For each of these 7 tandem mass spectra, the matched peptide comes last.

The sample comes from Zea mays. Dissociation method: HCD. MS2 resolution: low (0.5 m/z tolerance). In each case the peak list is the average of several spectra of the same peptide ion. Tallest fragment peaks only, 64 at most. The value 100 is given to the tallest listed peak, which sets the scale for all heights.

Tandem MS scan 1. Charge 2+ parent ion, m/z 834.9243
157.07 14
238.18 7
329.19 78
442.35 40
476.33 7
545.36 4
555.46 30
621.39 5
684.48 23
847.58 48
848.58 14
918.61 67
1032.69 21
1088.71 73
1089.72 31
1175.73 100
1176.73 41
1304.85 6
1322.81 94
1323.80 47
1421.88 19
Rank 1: C[+57.0215]SVFSGLAYEIGPIR (0.99)
Annotated peaks:
157.07 14 y(1)-H2O
238.18 7 unknown
329.19 78 b(3)-H2O
442.35 40 y(4)
476.33 7 b(4)-H2O
545.36 4 unknown
555.46 30 y(5)
621.39 5 b(6)-NH3
684.48 23 y(6)
847.58 48 y(7)
848.58 14 y(7) isotope
918.61 67 y(8)
1032.69 21 unknown
1088.71 73 y(10)
1089.72 31 y(10) isotope
1175.73 100 y(11)
1176.73 41 y(11) isotope
1304.85 6 y(12)-H2O
1322.81 94 y(12)
1323.80 47 y(12) isotope
1421.88 19 y(13)

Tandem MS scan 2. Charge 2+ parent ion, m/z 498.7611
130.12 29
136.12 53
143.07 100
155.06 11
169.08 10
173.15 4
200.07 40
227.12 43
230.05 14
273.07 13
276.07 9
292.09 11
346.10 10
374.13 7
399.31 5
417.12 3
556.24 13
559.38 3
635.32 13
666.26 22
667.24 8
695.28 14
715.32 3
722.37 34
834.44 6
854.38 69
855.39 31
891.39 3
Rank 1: AAGIEGGFFK (0.90)
Annotated peaks:
130.12 29 y(1)-NH3
136.12 53 unknown
143.07 100 b(2)
155.06 11 unknown
169.08 10 unknown
173.15 4 unknown
200.07 40 b(3)
227.12 43 unknown
230.05 14 unknown
273.07 13 unknown
276.07 9 y(2)-H2O
292.09 11 unknown
346.10 10 unknown
374.13 7 unknown
399.31 5 y(7)++
417.12 3 unknown
556.24 13 b(7)
559.38 3 unknown
635.32 13 unknown
666.26 22 y(6)-H2O
667.24 8 y(6)-H2O isotope
695.28 14 unknown
715.32 3 unknown
722.37 34 unknown
834.44 6 unknown
854.38 69 y(8)
855.39 31 y(8) isotope
891.39 3 unknown

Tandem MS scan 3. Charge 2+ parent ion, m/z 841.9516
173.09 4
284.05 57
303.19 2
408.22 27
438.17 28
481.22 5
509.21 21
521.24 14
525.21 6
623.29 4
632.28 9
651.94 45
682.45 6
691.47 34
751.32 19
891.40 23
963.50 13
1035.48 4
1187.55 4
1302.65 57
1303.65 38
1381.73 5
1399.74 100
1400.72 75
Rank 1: [+42.0106]-AVAPPTAAALEQLSSSK (0.90)
Annotated peaks:
173.09 4 unknown
284.05 57 b(3)
303.19 2 y(3)-H2O
408.22 27 y(4)
438.17 28 unknown
481.22 5 unknown
509.21 21 unknown
521.24 14 y(5)
525.21 6 unknown
623.29 4 unknown
632.28 9 b(7)-H2O or y(6)-NH3
651.94 45 y(13)++
682.45 6 unknown
691.47 34 y(14)-H2O++
751.32 19 unknown
891.40 23 y(8)
963.50 13 unknown
1035.48 4 unknown
1187.55 4 y(12)-H2O
1302.65 57 y(13)
1303.65 38 y(13) isotope
1381.73 5 y(14)-H2O
1399.74 100 y(14)
1400.72 75 y(14) isotope

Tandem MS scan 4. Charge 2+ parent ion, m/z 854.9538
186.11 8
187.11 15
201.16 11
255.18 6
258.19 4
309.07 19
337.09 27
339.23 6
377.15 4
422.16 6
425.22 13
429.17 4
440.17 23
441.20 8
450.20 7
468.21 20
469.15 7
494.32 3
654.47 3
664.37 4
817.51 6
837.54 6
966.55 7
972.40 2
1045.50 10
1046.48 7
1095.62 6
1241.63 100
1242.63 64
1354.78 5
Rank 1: EGPALPVLDDLIAEEK (0.90)
Annotated peaks:
186.11 8 unknown
187.11 15 b(2)
201.16 11 unknown
255.18 6 unknown
258.19 4 y(2)-H2O
309.07 19 unknown
337.09 27 b(4)-H2O
339.23 6 unknown
377.15 4 unknown
422.16 6 unknown
425.22 13 unknown
429.17 4 unknown
440.17 23 a(5)
441.20 8 unknown
450.20 7 b(5)-H2O
468.21 20 b(5)
469.15 7 b(5) isotope
494.32 3 unknown
654.47 3 unknown
664.37 4 b(7)
817.51 6 y(7)
837.54 6 unknown
966.55 7 unknown
972.40 2 unknown
1045.50 10 y(9)
1046.48 7 y(9) isotope
1095.62 6 unknown
1241.63 100 y(11)
1242.63 64 y(11) isotope
1354.78 5 y(12)

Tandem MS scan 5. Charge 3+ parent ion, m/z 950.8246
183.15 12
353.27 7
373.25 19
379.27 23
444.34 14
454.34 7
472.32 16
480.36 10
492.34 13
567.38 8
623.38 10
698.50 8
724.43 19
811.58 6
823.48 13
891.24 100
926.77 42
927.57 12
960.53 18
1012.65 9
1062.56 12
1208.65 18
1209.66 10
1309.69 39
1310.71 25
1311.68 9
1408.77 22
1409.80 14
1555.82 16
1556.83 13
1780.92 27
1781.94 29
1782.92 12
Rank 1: EALTLTSLGIAPQFVTFTHVTMESEK (0.90)
Annotated peaks:
183.15 12 b(2)-H2O
353.27 7 unknown
373.25 19 unknown
379.27 23 unknown
444.34 14 unknown
454.34 7 unknown
472.32 16 unknown
480.36 10 unknown
492.34 13 y(4)
567.38 8 unknown
623.38 10 y(5)
698.50 8 b(7)-H2O
724.43 19 y(6)
811.58 6 b(8)-H2O
823.48 13 y(7)
891.24 100 y(15)++
926.77 42 y(16)++
927.57 12 unknown
960.53 18 y(8)
1012.65 9 unknown
1062.56 12 unknown
1208.65 18 y(10)
1209.66 10 y(10) isotope
1309.69 39 y(11)
1310.71 25 y(11) isotope
1311.68 9 unknown
1408.77 22 y(12)
1409.80 14 y(12) isotope
1555.82 16 y(13)
1556.83 13 y(13) isotope
1780.92 27 y(15)
1781.94 29 y(15) isotope
1782.92 12 unknown

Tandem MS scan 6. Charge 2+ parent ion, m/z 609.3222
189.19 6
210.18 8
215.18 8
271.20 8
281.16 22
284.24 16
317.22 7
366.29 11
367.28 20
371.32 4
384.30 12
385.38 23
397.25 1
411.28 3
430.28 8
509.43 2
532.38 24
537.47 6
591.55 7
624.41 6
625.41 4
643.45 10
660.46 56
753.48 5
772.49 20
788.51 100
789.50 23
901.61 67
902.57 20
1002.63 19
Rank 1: AGSTLQEPSLSK (0.90)
Annotated peaks:
189.19 6 unknown
210.18 8 unknown
215.18 8 unknown
271.20 8 unknown
281.16 22 unknown
284.24 16 unknown
317.22 7 b(4)
366.29 11 unknown
367.28 20 unknown
371.32 4 unknown
384.30 12 unknown
385.38 23 unknown
397.25 1 unknown
411.28 3 unknown
430.28 8 b(5)
509.43 2 unknown
532.38 24 unknown
537.47 6 unknown
591.55 7 unknown
624.41 6 unknown
625.41 4 unknown
643.45 10 y(6)-NH3
660.46 56 y(6)
753.48 5 unknown
772.49 20 unknown
788.51 100 y(7)
789.50 23 y(7) isotope
901.61 67 y(8)
902.57 20 y(8) isotope
1002.63 19 y(9)

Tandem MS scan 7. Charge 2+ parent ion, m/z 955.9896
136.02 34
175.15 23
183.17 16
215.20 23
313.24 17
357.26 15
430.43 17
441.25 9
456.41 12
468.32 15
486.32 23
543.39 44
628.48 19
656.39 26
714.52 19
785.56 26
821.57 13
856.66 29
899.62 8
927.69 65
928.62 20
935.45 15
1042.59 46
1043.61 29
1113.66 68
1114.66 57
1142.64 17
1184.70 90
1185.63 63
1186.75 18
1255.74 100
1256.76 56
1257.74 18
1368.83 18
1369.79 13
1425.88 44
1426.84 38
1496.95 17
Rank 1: DVEAAGLAAADAAAFHAALR (0.99)
Annotated peaks:
136.02 34 unknown
175.15 23 y(1)
183.17 16 unknown
215.20 23 b(2)
313.24 17 unknown
357.26 15 unknown
430.43 17 y(4)
441.25 9 unknown
456.41 12 unknown
468.32 15 b(5)-H2O
486.32 23 b(5)
543.39 44 b(6)
628.48 19 y(13)++ or a(7)
656.39 26 b(7)
714.52 19 y(6)
785.56 26 y(7)
821.57 13 unknown
856.66 29 y(8)
899.62 8 unknown
927.69 65 y(9)
928.62 20 y(9) isotope
935.45 15 unknown
1042.59 46 y(10)
1043.61 29 y(10) isotope
1113.66 68 y(11)
1114.66 57 y(11) isotope
1142.64 17 unknown
1184.70 90 y(12)
1185.63 63 y(12) isotope
1186.75 18 unknown
1255.74 100 y(13)
1256.76 56 y(13) isotope
1257.74 18 unknown
1368.83 18 y(14)
1369.79 13 y(14) isotope
1425.88 44 y(15)
1426.84 38 y(15) isotope
1496.95 17 y(16)